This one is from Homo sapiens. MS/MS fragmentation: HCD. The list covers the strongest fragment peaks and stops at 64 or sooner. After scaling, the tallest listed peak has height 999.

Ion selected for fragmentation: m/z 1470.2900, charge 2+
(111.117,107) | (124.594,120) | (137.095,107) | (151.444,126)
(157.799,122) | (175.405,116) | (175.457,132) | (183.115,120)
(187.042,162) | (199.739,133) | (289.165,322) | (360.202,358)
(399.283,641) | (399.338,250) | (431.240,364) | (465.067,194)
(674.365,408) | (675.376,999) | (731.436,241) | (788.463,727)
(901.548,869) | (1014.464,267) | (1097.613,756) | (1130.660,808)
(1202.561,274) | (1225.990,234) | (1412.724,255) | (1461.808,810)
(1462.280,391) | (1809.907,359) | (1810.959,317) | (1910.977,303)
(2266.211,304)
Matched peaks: 289.165 is y3, 360.202 is y4, 431.240 is y5, 674.365 is y8, 675.376 is b6, 788.463 is b7, 901.548 is b8, 1097.613 is y12, 1130.660 is b10, 1412.724 is y15, 1809.907 is y19, 1910.977 is y20, 2266.211 is b21
Putative IDs:
* VIYEAVLLQTPTQAGEEPLNVGSVAAGGR, probability 90%
Elemental formula: C129H211N35O43; Calculated mass: 2938.5400 Da; Precursor error: +8.7 ppm; Observed mass: 2938.565 Da